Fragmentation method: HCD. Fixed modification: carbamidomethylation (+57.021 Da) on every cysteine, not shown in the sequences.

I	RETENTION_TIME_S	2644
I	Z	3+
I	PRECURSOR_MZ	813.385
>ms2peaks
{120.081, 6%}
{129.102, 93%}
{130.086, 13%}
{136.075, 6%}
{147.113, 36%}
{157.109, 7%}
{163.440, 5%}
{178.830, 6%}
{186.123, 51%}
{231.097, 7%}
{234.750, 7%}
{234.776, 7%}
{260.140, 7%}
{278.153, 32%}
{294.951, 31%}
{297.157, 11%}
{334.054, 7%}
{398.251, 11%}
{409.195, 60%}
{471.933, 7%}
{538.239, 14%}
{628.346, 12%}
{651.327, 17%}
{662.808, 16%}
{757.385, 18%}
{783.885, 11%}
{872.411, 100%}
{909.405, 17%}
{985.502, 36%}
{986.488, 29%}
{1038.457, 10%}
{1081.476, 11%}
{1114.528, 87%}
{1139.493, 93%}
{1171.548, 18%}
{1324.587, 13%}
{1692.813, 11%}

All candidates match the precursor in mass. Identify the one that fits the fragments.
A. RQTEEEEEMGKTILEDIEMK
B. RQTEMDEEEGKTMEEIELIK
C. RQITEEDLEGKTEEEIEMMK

C.

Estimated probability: 99%
Ions assigned: 129.10 [y1-H2O]; 130.09 [y1-NH3]; 147.11 [y1]; 186.12 [internal-GK]; 231.10 [internal-TE]; 278.15 [y2]; 398.25 [b3]; 409.20 [y3]; 538.24 [y4]; 628.35 [b5]; 651.33 [y5]; 662.81 [y11++]; 757.39 [b6]; 783.89 [y13++]; 872.41 [b7]; 909.41 [y7]; 985.50 [b8]; 1038.46 [y8]; 1114.53 [b9]; 1139.49 [y9]; 1171.55 [b10]; 1324.59 [y11]